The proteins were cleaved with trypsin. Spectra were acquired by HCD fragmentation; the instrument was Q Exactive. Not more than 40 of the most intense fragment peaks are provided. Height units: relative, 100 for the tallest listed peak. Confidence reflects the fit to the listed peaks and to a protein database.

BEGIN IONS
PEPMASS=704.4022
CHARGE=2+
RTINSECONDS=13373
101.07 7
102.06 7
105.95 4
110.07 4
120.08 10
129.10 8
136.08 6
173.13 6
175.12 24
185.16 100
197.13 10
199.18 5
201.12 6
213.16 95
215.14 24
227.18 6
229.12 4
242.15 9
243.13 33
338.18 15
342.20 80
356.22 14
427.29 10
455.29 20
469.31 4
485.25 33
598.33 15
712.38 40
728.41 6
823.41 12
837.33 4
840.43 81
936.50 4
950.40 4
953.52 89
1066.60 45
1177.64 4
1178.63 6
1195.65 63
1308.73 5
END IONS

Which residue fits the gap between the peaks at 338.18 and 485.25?
The two peaks differ by 147.07; this matches phenylalanine (F), residue mass 147.07.

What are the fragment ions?
101.07 imm. Q; 102.06 imm. E; 120.08 imm. F; 136.08 imm. Y; 175.12 y1; 185.16 a2; 199.18 internal IL-28; 213.16 b2; 215.14 internal LE-28; 227.18 internal IL; 242.15 internal LQ; 243.13 internal LE; 338.18 y2; 342.20 b3; 356.22 internal LEI; 427.29 a4; 455.29 b4; 469.31 internal LEIL; 485.25 y3; 598.33 y4; 712.38 y5; 823.41 y6-17; 840.43 y6; 936.50 y7-17; 953.52 y7; 1066.60 y8; 1177.64 y9-18; 1178.63 y9-17; 1195.65 y9; 1308.73 y10

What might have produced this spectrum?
{"VLEILQNIFYR": "99%"}